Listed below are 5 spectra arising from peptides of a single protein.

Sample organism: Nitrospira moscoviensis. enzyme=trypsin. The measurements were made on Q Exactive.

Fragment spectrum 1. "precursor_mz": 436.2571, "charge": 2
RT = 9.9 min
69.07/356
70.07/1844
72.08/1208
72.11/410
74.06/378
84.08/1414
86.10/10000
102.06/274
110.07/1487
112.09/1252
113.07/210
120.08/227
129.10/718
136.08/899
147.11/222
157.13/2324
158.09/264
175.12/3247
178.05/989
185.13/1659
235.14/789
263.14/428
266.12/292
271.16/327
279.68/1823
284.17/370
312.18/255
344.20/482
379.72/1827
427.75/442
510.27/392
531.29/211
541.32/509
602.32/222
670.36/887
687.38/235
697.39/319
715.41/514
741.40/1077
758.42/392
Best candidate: IAENLRR [95%]
Ions assigned:
m/z 175.12: y1
m/z 279.68: y4²⁺
m/z 687.38: y5
m/z 344.20: y5²⁺
m/z 758.42: y6
m/z 379.72: y6²⁺
m/z 185.13: b2
m/z 697.39: b6
m/z 158.09: y1-NH3
m/z 541.32: y4-NH3
m/z 271.16: y4-NH3²⁺
m/z 670.36: y5-NH3
m/z 741.40: y6-NH3
m/z 157.13: a2
m/z 427.75: p-NH3²⁺
m/z 86.10: imm. L/I
m/z 102.06: imm. E
m/z 112.09: imm. R-NH3

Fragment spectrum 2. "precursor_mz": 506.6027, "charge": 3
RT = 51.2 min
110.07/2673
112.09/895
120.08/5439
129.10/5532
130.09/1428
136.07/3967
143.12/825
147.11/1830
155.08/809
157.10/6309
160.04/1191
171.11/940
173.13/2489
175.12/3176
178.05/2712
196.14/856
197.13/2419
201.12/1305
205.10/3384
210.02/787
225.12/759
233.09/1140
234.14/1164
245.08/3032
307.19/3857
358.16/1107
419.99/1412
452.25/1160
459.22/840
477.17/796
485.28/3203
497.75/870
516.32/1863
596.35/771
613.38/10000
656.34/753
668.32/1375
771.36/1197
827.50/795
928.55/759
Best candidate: TMDELTTIPGVGRK [99%]
Ions assigned:
m/z 147.11: y1
m/z 516.32: y5
m/z 613.38: y6
m/z 307.19: y6²⁺
m/z 827.50: y8
m/z 928.55: y9
m/z 233.09: b2
m/z 129.10: y1-H2O
m/z 130.09: y1-NH3
m/z 596.35: y6-NH3
m/z 205.10: a2
m/z 358.16: DEL internal
m/z 112.09: imm. R-NH3

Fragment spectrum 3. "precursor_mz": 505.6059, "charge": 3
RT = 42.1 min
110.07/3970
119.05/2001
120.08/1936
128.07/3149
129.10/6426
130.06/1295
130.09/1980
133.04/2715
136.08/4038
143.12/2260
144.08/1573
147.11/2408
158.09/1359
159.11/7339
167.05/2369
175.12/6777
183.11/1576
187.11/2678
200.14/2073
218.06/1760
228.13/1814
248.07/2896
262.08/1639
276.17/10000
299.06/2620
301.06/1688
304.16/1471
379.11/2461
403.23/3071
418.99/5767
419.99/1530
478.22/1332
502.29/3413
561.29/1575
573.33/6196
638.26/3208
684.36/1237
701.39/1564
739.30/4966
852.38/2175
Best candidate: AKNLVGC[+57.0215]AQAVVER [99%]
Ions assigned:
m/z 175.12: y1
m/z 304.16: y2
m/z 403.23: y3
m/z 502.29: y4
m/z 573.33: y5
m/z 701.39: y6
m/z 200.14: b2
m/z 158.09: y1-NH3
m/z 684.36: y6-NH3
m/z 183.11: b2-NH3
m/z 133.04: imm. C(cam)

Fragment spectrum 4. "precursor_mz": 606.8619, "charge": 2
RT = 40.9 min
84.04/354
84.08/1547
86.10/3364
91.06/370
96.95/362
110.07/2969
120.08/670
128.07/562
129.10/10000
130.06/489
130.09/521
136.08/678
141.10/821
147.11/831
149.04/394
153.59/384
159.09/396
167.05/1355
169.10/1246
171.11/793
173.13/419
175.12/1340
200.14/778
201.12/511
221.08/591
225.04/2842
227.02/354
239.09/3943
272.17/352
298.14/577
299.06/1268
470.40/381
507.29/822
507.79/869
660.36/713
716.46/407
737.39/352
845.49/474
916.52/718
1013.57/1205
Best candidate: AKPAELETLIK [99%]
Ions assigned:
m/z 147.11: y1
m/z 716.46: y6
m/z 845.49: y7
m/z 507.29: y9²⁺
m/z 200.14: b2
m/z 129.10: y1-H2O
m/z 130.09: y1-NH3
m/z 84.04: imm. E-H2O
m/z 84.08: imm. K-NH3
m/z 86.10: imm. L/I
m/z 507.79: y9²⁺ 13C

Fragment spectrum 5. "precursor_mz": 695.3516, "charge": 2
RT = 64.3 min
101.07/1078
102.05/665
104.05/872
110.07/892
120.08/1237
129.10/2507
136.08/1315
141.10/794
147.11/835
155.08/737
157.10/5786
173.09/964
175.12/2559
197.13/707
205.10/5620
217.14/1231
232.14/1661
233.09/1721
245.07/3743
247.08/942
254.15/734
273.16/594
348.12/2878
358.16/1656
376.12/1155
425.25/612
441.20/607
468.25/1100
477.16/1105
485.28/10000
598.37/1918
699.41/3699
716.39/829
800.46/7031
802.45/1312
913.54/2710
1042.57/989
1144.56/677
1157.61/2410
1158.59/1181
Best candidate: TMDELTTIPGVGR [99%]
Ions assigned:
m/z 175.12: y1
m/z 232.14: y2
m/z 485.28: y5
m/z 598.37: y6
m/z 699.41: y7
m/z 800.46: y8
m/z 913.54: y9
m/z 1042.57: y10
m/z 1157.61: y11
m/z 233.09: b2
m/z 348.12: b3
m/z 477.16: b4
m/z 468.25: y5-NH3
m/z 205.10: a2
m/z 129.10: GV-CO internal
m/z 155.08: PG internal
m/z 157.10: GV internal
m/z 245.07: DE internal
m/z 247.08: MD internal
m/z 254.15: PGV internal
m/z 358.16: DEL internal
m/z 376.12: MDE internal
m/z 102.05: imm. E
m/z 104.05: imm. M

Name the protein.
Endonuclease III (nth, A0A0K2GC23).

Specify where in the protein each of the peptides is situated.
IAENLRR (19-25), AKPAELETLIK (77-87), AKNLVGCAQAVVER (96-109), TMDELTTIPGVGR (117-129), TMDELTTIPGVGRK (117-130).

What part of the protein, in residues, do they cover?
Covered: 46 of 221 residues = 21%.